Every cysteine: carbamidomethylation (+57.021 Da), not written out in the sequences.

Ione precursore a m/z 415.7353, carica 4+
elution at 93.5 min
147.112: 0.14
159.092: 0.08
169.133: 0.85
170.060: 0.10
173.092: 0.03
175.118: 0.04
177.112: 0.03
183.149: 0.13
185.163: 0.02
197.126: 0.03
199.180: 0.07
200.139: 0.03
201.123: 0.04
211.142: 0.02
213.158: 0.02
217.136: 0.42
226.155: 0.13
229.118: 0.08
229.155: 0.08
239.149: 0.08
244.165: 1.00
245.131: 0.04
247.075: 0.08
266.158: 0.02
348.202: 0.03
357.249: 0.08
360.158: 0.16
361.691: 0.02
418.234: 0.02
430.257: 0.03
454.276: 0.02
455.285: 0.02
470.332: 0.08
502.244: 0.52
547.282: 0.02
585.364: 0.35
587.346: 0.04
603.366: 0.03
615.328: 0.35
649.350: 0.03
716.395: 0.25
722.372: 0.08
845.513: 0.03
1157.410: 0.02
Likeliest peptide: VRMDLLPLHMGLHK (confidence 0.90)
Modified residues: none
Molecular formula: C74H126N22O17S2
Theoretical neutral mass: 1658.9113 Da
Precursor mass error: +0.5 ppm
Cleavages seen: 6 of 13
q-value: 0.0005
Taxon: Homo sapiens
Observed mass: 1658.912 Da
Stretches of unproven order: V1-D4, L6-P7, H9-M10, G11-H13
Interpreted peaks: 502.244 -> b4, 615.328 -> b5, 360.158 -> internal MDL, 147.112 -> y1, 722.372 -> y6, 239.149 -> b2-NH3, 348.202 -> internal PLH, 649.350 -> internal PLHMGL, 266.158 -> y2-H2O, 361.691 -> y6++, 454.276 -> y4, 418.234 -> y7++

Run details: Sample source (organism): Homo sapiens. Sample conditions: material: primary meningeal cells; extract: tryptic digest, total proteome. Proteins were proteolysed with trypsin. Measurements were performed with Q Exactive HF as the instrument.